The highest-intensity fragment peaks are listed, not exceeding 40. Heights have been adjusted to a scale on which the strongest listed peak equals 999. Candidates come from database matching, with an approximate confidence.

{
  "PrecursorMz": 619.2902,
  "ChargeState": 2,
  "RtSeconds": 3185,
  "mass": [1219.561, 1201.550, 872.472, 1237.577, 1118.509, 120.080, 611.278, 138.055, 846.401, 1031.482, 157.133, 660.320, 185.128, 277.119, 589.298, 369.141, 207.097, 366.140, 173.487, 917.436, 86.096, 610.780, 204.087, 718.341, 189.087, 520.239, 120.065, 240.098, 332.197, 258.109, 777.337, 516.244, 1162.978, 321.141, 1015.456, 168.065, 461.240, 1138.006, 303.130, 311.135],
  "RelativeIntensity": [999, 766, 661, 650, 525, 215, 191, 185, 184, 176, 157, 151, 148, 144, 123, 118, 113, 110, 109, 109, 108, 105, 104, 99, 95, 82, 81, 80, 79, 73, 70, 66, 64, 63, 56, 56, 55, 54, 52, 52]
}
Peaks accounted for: 120.065 y_1, 207.097 y_2, 321.141 y_3, 520.239 y_5, 777.337 y_7, 185.128 b_2, 332.197 b_3, 461.240 b_4, 589.298 b_5, 718.341 b_6, 846.401 b_7, 917.436 b_8, 1031.482 b_9, 1118.509 b_10, 189.087 y_2-18, 303.130 y_3-18, 157.133 a_2, 610.780 p-17(2+), 1237.577 p, 86.096 Imm-L/I, 120.080 Imm-F
Best match: ALFEQEQANST
Confidence in the match: 0.99
PTMs: none
Molecular formula: C52H80N14O21
Bonds covered: 9 of 10
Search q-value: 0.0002
Protein: Chondroitin sulfate glucuronyltransferase (CHPF2, Q9P2E5)
Stretches of unproven order: A1-L2

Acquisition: Source species: Homo sapiens. Experimental condition: run type: fraction series; strain: SK-N-MC expressing HLA-A*02:01; material: cells; health: Ewing sarcoma; treatment: untreated; extract: HLA class I peptides (bb7.2 immunoprecipitation); fraction: 4. Prep note: protease digestion skipped. The spectra were recorded on Orbitrap Fusion.